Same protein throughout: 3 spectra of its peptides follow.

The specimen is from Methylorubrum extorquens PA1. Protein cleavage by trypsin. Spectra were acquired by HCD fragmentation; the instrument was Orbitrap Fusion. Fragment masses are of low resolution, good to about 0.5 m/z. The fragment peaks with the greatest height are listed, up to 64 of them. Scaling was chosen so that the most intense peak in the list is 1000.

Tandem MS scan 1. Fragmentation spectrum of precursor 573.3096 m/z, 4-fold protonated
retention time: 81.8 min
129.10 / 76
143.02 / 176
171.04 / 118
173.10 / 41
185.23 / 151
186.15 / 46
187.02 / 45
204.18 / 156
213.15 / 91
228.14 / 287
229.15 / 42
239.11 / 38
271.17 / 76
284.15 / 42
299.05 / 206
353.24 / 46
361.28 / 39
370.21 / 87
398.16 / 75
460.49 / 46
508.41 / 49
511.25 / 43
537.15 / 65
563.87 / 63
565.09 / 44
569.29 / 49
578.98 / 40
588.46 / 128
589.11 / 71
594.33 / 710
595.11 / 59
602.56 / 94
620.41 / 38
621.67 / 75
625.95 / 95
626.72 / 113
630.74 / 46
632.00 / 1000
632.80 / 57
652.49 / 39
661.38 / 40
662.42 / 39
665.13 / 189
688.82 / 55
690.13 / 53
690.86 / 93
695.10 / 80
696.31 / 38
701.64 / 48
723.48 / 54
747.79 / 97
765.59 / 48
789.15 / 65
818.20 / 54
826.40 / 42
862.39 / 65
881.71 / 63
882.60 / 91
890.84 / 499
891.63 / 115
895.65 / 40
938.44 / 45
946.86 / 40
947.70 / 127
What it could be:
1. GGLAVLGNDDHLLQLLRDGEGK, very high, 99%
Labelled peaks: 129.10 is y(1)-H2O+ | 204.18 is y(2)+ | 228.14 is b(3)+ | 299.05 is b(4)+ | 370.21 is a(5)+ | 398.16 is b(5)+ | 511.25 is b(6)+ | 594.33 is y(16)+++ | 632.00 is y(17)+++ | 661.38 is y(6)+ | 690.13 is y(12)++ | 747.79 is y(13)++ | 890.84 is y(16)++

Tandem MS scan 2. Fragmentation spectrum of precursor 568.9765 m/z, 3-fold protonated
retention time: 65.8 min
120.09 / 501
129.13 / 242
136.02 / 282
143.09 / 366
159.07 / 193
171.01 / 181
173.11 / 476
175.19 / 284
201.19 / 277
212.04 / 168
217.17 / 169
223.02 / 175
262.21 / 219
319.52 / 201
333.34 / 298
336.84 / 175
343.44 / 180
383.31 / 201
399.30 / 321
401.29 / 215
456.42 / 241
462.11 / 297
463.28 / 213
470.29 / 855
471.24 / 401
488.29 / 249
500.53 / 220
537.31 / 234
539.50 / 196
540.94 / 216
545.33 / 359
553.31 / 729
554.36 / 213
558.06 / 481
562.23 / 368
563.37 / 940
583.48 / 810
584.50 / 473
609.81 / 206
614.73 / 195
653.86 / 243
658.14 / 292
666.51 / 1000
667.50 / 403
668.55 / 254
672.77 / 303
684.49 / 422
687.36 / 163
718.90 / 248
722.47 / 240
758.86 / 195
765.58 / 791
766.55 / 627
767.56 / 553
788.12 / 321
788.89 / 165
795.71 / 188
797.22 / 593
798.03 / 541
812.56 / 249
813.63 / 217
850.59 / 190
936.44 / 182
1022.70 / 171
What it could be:
1. (-17.03)-QAVRDLVQQTLAHSR, very high, 99%
Labelled peaks: 175.19 is y(1)+ | 262.21 is y(2)+ | 383.31 is b(7)++ | 399.30 is y(3)+ | 470.29 is y(4)+ | 553.31 is b(5)+ | 554.36 is b(5)+ iso1 | 562.23 is b(10)++ | 563.37 is parent-H2O+++ | 583.48 is y(5)+ | 653.86 is b(12)++ | 666.51 is b(6)+ | 667.50 is b(6)+ iso1 | 684.49 is y(6)+ | 722.47 is b(13)++ | 765.58 is b(7)+ | 812.56 is y(7)+

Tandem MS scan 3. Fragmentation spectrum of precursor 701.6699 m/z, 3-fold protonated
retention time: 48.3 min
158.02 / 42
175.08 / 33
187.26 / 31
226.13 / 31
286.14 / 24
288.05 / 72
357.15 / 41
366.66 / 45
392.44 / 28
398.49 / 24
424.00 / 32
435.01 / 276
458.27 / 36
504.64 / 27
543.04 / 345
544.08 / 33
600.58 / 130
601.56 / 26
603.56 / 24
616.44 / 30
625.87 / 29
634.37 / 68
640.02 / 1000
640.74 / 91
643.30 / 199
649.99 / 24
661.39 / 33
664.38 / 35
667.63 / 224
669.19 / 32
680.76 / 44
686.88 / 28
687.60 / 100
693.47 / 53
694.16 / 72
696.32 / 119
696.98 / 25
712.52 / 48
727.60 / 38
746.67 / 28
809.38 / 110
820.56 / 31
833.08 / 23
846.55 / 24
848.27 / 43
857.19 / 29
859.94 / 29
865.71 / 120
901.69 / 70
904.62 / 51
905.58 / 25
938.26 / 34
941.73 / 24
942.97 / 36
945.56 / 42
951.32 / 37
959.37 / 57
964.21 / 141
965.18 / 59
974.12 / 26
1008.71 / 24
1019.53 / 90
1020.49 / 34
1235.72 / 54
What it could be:
1. ADVAIYRDDTDRTAMFSR, very high, 99%
Labelled peaks: 187.26 is b(2)+ | 286.14 is b(3)+ | 435.01 is y(7)++ | 543.04 is y(9)++ | 600.58 is y(10)++ | 640.02 is y(16)+++ | 687.60 is b(12)-H2O++ | 712.52 is y(6)+ | 848.27 is b(15)++ | 904.62 is b(8)+ | 905.58 is b(8)+ iso1 | 959.37 is y(16)++ | 1019.53 is b(9)+ | 1020.49 is b(9)+ iso1 | 1235.72 is b(11)+

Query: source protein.
Formylmethanofuran dehydrogenase subunit A (Mext_1826, A0ABF7PFH0).

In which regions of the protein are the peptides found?
GGLAVLGNDDHLLQLLRDGEGK (135-156), QAVRDLVQQTLAHSR (157-171), ADVAIYRDDTDRTAMFSR (455-472).

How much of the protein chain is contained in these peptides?
In residues: 55 of 548, or 10%.